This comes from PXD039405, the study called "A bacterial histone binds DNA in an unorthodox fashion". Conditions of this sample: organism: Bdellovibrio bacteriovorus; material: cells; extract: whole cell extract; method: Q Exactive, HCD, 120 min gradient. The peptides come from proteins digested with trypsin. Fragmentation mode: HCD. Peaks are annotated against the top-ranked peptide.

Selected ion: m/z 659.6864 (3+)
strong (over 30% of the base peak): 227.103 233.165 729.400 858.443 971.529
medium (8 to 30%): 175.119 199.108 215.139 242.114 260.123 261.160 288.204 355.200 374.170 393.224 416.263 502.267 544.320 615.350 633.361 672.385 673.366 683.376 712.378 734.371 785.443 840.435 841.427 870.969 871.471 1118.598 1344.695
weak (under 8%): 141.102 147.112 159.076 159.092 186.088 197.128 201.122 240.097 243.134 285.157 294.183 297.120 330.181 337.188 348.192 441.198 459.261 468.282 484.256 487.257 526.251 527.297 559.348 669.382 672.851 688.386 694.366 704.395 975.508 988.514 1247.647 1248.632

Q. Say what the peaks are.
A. 175.12 (y1 +R), 288.20 (y2 +L), 416.26 (y3 +Q), 544.32 (y4 +Q), 672.39 (y5 +Q), 729.40 (y6 +G), 858.44 (y7 +E), 971.53 (y8 +L), 1118.60 (y9 +F), 1247.65 (y10 +E), 1344.70 (y11 +P), 672.85 (y11++), 261.16 (b2 +LF), 348.19 (b3 +S), 633.36 (b6 +ATL), 527.30 (y4-NH3), 712.38 (y6-NH3), 840.44 (y7-H2O), 330.18 (b3-H2O), 502.27 (b5-H2O), 615.35 (b6-H2O), 988.51 (b9-H2O), 233.17 (a2), 159.08 (internal SA), 186.09 (internal GQ), 197.13 (internal TL-H2O), 199.11 (internal PE-CO), 215.14 (internal TL), 227.10 (internal PE), 242.11 (internal SAT-H2O), 243.13 (internal LE), 260.12 (internal SAT), 374.17 (internal PEF), 487.26 (internal LPEF)

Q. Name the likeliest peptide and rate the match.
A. LFSATLPEFLEGQQQLR, 99%

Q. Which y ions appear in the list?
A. y1, y2, y3, y4, y5, y6, y7, y8, y9, y10 and y11.

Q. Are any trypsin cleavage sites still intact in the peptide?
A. None were missed.

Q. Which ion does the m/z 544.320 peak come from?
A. Ion y4 is the peak at m/z 544.320: the last 4 residues (QQLR), charge 1+.